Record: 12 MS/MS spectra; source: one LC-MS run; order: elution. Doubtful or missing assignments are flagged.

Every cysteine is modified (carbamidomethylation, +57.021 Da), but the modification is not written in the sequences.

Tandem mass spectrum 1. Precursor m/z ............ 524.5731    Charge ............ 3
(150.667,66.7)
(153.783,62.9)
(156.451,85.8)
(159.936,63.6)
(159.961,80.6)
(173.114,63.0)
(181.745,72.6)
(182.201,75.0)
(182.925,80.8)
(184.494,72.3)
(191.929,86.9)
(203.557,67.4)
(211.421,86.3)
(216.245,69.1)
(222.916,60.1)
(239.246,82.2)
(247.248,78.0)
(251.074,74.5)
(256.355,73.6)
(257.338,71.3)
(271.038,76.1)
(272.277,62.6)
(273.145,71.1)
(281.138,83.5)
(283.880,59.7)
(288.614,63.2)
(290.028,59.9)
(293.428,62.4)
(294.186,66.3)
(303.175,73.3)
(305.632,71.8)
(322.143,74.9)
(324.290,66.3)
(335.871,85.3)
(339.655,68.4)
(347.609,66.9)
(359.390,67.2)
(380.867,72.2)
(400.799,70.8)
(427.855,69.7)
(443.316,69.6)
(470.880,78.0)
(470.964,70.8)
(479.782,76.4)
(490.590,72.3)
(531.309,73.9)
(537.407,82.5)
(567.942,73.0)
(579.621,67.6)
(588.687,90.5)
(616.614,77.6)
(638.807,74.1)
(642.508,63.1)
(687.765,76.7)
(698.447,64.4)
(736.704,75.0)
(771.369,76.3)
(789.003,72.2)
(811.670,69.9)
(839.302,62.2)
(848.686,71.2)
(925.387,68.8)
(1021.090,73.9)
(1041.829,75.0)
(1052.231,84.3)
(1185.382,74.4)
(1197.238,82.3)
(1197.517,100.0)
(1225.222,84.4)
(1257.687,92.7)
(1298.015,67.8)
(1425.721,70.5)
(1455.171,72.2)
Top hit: unidentified

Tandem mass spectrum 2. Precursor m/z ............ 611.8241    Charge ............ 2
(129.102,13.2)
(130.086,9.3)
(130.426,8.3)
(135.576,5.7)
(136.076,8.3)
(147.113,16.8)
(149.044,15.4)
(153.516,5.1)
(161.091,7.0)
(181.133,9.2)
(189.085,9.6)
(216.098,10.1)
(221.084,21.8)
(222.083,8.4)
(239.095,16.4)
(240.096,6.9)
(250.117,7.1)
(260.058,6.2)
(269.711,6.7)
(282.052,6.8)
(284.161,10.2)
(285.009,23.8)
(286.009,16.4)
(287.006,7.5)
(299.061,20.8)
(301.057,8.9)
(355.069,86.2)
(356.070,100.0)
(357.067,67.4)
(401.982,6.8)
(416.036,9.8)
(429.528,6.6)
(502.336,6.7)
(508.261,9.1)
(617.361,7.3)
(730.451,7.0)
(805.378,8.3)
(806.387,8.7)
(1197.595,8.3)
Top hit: TNNYIDKNIK
P(correct): 90%
PTMs: none; Bond coverage: 5 of 9; Order not fixed by the main ion series: T1-N2, N3-Y4, K7-I9
Annotation: 147.113 = y1 +K | 502.336 = y4 +KNI | 617.361 = y5 +D | 730.451 = y6 +I | 216.098 = b2 +TN | 129.102 = y1-H2O | 130.086 = y1-NH3 | 136.076 = Y immonium

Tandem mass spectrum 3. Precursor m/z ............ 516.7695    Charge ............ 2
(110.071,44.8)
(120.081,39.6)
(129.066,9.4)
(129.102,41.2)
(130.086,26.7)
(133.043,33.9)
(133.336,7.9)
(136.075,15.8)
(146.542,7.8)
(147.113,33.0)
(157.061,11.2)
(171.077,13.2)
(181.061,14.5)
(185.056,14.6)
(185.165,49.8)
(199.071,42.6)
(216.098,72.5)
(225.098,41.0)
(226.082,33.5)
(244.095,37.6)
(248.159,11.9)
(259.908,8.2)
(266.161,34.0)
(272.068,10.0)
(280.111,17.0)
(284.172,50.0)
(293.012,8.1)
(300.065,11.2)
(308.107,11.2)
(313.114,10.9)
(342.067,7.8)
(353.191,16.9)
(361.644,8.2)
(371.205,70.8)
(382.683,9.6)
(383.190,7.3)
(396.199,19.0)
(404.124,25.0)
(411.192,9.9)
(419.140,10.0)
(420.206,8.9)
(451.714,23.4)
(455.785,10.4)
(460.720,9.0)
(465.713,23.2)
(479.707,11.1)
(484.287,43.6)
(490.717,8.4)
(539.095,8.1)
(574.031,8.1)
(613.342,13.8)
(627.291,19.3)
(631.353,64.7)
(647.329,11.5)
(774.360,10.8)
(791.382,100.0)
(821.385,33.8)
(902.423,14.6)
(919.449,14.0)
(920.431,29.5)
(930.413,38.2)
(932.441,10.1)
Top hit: KM[Oxidation]ICLSHK
P(correct): 70%
Annotation: 147.113 = y1 +K | 284.172 = y2 +H | 371.205 = y3 +S | 484.287 = y4 +L | 129.102 = y1-H2O | 130.086 = y1-NH3 | 266.161 = y2-H2O | 353.191 = y3-H2O | 627.291 = y5-NH3 | 110.071 = H immonium | 133.043 = C(cam) immonium

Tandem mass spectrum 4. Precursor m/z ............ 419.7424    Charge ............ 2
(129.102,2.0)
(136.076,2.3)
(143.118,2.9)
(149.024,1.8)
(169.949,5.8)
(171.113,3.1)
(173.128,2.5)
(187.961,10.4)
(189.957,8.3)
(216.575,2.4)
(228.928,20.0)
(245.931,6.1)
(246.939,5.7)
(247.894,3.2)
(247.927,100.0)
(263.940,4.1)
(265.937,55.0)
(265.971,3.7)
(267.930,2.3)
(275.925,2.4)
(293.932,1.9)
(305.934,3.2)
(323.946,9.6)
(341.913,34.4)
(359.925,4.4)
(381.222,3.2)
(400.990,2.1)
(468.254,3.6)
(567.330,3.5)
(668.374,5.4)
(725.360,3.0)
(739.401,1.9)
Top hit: GILSSHPK
P(correct): 45%
Annotation: 381.222 = y3 +HPK | 468.254 = y4 +S | 668.374 = y6 +LS | 171.113 = b2 +GI | 129.102 = y1-H2O | 143.118 = a2

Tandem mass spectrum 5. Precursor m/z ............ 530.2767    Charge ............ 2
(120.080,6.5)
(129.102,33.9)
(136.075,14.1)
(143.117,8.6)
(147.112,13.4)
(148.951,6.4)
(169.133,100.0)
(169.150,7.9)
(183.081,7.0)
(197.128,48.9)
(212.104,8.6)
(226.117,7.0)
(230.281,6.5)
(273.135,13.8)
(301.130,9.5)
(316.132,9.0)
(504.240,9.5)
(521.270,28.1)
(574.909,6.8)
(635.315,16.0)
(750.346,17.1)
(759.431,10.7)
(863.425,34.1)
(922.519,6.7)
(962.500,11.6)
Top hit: unidentified

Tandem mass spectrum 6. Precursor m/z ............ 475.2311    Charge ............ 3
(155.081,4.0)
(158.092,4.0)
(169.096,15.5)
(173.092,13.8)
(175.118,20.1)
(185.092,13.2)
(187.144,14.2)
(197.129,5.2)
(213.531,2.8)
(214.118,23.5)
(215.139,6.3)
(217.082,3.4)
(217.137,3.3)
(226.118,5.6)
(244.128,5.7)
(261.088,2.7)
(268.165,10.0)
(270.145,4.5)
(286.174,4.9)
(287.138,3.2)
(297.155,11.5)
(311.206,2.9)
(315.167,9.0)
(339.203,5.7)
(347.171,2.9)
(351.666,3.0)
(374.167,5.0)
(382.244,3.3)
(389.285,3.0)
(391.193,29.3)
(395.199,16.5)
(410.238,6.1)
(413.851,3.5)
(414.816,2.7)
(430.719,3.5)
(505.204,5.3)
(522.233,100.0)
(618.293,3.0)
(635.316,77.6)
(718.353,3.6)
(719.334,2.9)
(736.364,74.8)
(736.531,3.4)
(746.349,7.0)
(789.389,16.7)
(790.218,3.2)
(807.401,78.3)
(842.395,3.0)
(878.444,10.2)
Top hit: unidentified

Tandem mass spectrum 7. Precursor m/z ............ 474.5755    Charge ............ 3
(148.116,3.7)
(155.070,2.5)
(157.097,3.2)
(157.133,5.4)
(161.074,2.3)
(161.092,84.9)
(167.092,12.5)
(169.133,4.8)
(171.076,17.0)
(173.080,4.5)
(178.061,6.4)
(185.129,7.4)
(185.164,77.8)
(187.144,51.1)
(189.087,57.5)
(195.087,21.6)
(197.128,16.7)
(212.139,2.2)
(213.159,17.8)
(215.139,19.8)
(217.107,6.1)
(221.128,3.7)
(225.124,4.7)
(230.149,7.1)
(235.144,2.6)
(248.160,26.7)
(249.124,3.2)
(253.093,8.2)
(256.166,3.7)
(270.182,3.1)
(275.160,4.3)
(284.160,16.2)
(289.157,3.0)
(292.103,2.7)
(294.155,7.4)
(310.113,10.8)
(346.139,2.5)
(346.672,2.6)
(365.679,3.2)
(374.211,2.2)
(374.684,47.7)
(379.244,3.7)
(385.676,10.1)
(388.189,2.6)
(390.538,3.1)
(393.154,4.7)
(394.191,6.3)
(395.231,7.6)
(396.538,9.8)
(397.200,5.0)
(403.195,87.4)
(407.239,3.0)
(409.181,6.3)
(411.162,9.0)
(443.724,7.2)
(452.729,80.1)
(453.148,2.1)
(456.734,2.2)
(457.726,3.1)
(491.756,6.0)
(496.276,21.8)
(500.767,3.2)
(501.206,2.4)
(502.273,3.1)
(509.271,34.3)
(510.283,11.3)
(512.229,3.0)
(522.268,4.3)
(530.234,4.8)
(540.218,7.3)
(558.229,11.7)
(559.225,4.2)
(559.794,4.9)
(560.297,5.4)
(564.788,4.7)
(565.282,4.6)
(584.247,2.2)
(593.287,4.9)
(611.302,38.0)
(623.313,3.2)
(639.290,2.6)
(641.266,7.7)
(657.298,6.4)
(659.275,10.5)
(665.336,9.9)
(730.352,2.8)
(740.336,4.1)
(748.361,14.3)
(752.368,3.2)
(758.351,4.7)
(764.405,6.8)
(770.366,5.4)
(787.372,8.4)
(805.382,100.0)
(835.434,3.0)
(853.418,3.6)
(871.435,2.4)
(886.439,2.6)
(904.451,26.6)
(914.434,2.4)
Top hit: unidentified

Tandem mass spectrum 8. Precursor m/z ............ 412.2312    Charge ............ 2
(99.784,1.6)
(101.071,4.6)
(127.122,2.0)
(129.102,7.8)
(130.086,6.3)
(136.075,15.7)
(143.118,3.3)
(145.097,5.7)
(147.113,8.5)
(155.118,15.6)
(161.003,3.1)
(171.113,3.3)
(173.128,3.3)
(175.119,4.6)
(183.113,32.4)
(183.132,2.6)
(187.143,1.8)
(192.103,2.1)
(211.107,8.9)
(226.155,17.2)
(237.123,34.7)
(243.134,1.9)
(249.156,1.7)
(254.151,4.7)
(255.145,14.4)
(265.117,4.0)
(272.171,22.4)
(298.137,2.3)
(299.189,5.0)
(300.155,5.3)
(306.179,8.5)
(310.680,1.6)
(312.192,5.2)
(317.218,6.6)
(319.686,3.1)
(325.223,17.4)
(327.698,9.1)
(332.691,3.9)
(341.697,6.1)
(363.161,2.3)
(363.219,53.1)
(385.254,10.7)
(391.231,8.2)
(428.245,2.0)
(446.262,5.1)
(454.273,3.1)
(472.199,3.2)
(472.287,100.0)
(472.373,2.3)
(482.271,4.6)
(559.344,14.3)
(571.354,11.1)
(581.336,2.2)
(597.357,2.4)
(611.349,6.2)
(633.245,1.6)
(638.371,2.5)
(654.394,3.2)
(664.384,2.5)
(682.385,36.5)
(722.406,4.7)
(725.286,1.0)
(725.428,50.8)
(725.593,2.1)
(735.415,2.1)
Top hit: TYLEGLK
P(correct): 80%
Annotation: 147.113 = y1 +K | 317.218 = y3 +GL | 446.262 = y4 +E | 559.344 = y5 +L | 722.406 = y6 +Y | 265.117 = b2 +TY | 129.102 = y1-H2O | 130.086 = y1-NH3 | 428.245 = y4-H2O | 237.123 = a2 | 136.075 = Y immonium

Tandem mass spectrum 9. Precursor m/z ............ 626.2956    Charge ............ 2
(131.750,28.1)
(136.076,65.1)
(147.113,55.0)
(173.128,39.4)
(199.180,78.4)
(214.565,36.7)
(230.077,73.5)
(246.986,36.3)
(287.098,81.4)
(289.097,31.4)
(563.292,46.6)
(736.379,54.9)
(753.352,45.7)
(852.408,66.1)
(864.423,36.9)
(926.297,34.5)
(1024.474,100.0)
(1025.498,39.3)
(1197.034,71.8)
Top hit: DNGLVNVDYDK
P(correct): 95%
PTMs: none; Bond coverage: 5 of 10; Order not fixed by the main ion series: D1-N2, N6-D10
Annotation: 147.113 = y1 +K | 753.352 = y6 | 852.408 = y7 +V | 230.077 = b2 +DN | 287.098 = b3 +G | 136.076 = Y immonium

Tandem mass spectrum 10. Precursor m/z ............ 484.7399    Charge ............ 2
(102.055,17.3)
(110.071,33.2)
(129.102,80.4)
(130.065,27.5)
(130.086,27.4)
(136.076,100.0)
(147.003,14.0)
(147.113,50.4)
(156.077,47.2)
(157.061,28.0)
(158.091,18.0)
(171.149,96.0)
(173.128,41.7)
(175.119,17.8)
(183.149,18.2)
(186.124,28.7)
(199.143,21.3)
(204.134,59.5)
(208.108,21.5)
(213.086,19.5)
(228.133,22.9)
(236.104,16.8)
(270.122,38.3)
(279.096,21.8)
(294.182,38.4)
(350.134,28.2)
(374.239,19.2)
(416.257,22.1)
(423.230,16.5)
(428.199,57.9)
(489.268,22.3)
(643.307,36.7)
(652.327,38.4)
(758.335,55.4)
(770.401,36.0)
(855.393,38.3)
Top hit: LPDGYEFK
P(correct): 95%
PTMs: none; Bond coverage: 6 of 7; Order not fixed by the main ion series: G4-Y5
Annotation: 147.113 = y1 +K | 294.182 = y2 +F | 423.230 = y3 +E | 643.307 = y5 +GY | 758.335 = y6 +D | 855.393 = y7 +P | 428.199 = y7++ | 129.102 = y1-H2O | 130.086 = y1-NH3 | 183.149 = a2 | 350.134 = int. GYE | 102.055 = E immonium | 136.076 = Y immonium

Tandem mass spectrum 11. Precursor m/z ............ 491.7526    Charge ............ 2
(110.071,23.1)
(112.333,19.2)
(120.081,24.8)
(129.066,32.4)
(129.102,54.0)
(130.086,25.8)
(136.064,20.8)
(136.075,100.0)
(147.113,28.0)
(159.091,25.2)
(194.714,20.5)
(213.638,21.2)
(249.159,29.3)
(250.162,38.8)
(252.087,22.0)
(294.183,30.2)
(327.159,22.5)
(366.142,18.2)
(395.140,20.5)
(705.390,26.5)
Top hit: none found

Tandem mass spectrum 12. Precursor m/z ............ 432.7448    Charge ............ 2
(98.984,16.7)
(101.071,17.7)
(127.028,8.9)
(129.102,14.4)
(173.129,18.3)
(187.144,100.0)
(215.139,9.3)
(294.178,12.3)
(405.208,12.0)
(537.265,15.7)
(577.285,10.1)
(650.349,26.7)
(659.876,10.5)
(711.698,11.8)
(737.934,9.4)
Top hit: TLLDQFK
P(correct): 70%
Annotation: 294.178 = y2 +FK | 537.265 = y4 +DQ | 650.349 = y5 +L | 215.139 = b2 +TL | 129.102 = y1-H2O | 405.208 = y3-NH3 | 187.144 = a2 | 101.071 = Q immonium

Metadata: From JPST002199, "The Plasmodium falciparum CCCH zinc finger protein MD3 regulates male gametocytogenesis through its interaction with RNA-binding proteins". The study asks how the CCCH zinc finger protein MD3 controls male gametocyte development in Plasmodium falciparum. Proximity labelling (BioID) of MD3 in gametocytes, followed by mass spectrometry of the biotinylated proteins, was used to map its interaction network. Experimental condition: organism: Plasmodium falciparum. Proteins were proteolysed with trypsin. For these spectra the fragmentation method was HCD.